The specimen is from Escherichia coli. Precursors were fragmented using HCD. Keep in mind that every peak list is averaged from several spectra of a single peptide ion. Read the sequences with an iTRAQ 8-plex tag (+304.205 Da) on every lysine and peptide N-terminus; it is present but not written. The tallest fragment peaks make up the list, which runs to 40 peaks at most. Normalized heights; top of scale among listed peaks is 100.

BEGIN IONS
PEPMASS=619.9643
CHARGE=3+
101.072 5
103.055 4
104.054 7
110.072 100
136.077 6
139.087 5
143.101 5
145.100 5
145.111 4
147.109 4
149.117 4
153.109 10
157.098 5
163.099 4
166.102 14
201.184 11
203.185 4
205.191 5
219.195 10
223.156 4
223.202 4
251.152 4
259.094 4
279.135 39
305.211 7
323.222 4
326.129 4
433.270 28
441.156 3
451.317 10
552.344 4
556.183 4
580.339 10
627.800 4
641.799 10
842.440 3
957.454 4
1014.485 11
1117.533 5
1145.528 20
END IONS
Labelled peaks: 279.135 [y(2)] | 433.270 [b(1)] | 580.339 [b(2)] | 842.440 [b(4)] | 957.454 [b(5)] | 1014.485 [b(6)] | 1145.528 [b(7)] | 641.799 [b(8)(2+)] | 552.344 [a(2)] | 1117.533 [a(7)] | 223.156 [internal HL-CO] | 251.152 [internal HL] | 326.129 [internal GMH] | 441.156 [internal DGMH] | 101.072 [imm(Q)] | 104.054 [imm(M)] | 110.072 [imm(H)] | 136.077 [imm(Y)] | 305.211 [intact tag]
Top hit: QFFDDGMHLPSPY, 99%
Chemical formula: C79[13C]7H120N19[15N]O24S; Bonds covered: 8 of 12; Protein match: Aerobic glycerol-3-phosphate dehydrogenase (glpD, P13035); Position in protein: 212-224; Organism: Escherichia coli; Order taken from the database: F3-D4, L9-S11, P12-Y13